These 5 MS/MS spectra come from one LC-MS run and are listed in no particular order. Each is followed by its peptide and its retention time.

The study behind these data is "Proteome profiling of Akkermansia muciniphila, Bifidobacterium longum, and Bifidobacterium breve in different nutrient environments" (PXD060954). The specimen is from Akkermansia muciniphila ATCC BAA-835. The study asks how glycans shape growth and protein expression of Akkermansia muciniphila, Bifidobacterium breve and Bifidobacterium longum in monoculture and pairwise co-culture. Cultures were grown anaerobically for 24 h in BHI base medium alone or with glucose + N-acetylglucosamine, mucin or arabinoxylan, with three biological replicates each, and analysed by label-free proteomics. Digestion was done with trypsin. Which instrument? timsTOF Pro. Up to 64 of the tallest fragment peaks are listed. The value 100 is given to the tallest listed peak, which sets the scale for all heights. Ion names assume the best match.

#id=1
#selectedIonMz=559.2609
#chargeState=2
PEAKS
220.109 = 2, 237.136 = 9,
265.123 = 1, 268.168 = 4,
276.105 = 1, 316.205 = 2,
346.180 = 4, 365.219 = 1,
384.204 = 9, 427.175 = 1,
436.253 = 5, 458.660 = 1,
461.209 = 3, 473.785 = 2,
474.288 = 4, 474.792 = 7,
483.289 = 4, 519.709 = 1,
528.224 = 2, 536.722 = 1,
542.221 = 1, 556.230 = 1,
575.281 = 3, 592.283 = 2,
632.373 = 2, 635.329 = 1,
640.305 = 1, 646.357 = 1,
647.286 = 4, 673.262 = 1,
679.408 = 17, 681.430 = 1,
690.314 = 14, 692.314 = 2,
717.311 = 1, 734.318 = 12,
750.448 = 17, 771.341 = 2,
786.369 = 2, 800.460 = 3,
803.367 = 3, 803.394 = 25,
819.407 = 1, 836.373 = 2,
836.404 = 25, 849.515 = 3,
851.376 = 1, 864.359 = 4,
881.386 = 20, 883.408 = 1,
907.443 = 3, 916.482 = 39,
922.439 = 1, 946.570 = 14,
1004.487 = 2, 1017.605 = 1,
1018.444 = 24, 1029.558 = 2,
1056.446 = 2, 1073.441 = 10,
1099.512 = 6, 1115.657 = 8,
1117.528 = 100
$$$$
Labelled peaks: 461.209 y4, 647.286 y5, 734.318 y6, 881.386 y7, 1018.444 y8, 237.136 b2, 384.204 b3, 864.359 y7-NH3
Candidates: {"VHFSWNGDR": "99%"}
Eluted at 13.4 min

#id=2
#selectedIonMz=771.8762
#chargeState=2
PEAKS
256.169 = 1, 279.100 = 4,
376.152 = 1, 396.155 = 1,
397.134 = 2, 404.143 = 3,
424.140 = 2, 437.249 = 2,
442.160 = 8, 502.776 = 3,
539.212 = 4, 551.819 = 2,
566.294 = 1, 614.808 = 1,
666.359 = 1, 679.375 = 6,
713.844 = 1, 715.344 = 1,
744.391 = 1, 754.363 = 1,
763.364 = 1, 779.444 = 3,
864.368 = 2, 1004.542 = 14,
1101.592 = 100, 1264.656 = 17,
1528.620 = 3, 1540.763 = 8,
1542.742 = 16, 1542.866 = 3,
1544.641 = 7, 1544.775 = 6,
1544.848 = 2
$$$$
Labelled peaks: 437.249 y3, 566.294 y4, 679.375 y5, 1004.542 y8, 502.776 y8++, 1101.592 y9, 1264.656 y10, 279.100 b2, 442.160 b3, 539.212 b4, 864.368 b7, 763.364 precursor-NH3++, 1542.742 precursor, 376.152 int. DYP
Candidates: {"YDYPPEVLEYVR": "99%"}
Eluted at 20.5 min

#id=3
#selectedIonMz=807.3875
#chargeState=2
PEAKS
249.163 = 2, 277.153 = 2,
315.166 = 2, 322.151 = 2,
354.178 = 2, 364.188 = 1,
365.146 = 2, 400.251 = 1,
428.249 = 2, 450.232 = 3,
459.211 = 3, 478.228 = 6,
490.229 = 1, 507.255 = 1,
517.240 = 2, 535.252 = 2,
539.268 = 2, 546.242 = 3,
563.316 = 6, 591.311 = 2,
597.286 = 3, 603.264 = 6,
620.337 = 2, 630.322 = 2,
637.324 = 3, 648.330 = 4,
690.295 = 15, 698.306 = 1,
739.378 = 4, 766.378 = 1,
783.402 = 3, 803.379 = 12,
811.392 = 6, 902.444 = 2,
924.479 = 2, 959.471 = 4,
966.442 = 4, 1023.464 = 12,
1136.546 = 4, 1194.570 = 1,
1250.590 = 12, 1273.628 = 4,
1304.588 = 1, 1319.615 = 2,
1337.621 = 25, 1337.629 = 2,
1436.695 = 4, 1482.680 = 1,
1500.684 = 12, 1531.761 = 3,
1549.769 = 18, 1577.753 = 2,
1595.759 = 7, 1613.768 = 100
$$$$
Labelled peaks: 322.151 y2, 459.211 y3, 546.242 y4, 603.264 y5, 690.295 y6, 803.379 y7, 966.442 y8, 1023.464 y9, 1136.546 y10, 597.286 y11++, 1250.590 y12, 1337.629 y13, 1500.684 y14, 277.153 b2, 364.188 b3, 478.228 b5, 591.311 b6, 648.330 b7, 811.392 b8, 924.479 b9, 539.268 y5-CH4SO, 739.378 y7-CH4SO, 902.444 y8-CH4SO, 959.471 y9-CH4SO, 1273.628 y13-CH4SO, 1319.615 y13-H2O, 1482.680 y14-H2O, 630.322 b7-H2O, 450.232 a5, 563.316 a6, 620.337 a7, 783.402 a8, 1613.768 precursor, 315.166 int. SGGL, 365.146 int. YSGG
Candidates: {"IYSGGLGYLSGSHM[Oxidation]R": "99%"}
Eluted at 14.4 min

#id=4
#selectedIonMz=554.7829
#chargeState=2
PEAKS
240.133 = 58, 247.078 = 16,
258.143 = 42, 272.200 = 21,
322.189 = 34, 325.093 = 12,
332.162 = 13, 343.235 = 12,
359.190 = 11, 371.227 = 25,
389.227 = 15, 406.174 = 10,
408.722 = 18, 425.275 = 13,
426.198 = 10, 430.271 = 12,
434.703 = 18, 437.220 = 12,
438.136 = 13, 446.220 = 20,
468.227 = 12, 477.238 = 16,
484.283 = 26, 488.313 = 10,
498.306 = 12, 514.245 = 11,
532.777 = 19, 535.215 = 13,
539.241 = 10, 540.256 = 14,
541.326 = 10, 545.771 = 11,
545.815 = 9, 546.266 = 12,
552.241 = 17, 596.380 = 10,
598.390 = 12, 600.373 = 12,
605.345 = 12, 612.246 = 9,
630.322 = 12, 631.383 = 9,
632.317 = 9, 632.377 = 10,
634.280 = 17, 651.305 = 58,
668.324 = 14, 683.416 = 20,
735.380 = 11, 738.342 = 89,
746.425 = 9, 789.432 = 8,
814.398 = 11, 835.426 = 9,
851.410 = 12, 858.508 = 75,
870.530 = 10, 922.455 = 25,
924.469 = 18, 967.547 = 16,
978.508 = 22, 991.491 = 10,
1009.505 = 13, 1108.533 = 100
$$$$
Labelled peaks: 322.189 y2, 437.220 y3, 552.241 y4, 651.305 y5, 738.342 y6, 851.410 y7, 922.455 y8, 1009.505 y9, 258.143 b3, 371.227 b4, 535.215 y4-NH3, 634.280 y5-NH3, 991.491 y9-H2O, 240.133 b3-H2O, 343.235 a4, 545.771 precursor-H2O++, 546.266 precursor-NH3++, 359.190 int. SAIS
Candidates: {"VSAISVDDFR": "99%"}
Eluted at 16.3 min

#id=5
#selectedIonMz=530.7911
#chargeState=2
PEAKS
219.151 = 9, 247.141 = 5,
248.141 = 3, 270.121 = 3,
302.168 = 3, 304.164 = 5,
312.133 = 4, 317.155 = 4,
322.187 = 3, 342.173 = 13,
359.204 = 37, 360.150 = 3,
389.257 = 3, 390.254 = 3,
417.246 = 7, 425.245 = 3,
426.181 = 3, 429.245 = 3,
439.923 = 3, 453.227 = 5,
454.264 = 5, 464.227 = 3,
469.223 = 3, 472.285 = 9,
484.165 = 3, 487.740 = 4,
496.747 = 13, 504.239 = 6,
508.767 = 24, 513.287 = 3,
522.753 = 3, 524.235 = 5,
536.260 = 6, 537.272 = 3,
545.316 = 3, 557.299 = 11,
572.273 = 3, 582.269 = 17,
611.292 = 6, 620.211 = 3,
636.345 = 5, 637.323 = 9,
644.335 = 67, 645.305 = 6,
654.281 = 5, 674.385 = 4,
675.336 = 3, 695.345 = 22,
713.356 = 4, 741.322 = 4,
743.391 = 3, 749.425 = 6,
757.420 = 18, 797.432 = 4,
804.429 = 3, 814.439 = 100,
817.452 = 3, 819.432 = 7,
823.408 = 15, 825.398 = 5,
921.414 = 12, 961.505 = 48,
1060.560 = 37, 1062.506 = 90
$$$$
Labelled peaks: 359.204 y3, 472.285 y4, 644.335 y6, 757.420 y7, 814.439 y8, 961.505 y9, 247.141 b2, 304.164 b3, 417.246 b4, 342.173 y3-NH3, 219.151 a2
Candidates: {"VFGLDGIPSR": "99%"}
Eluted at 18.4 min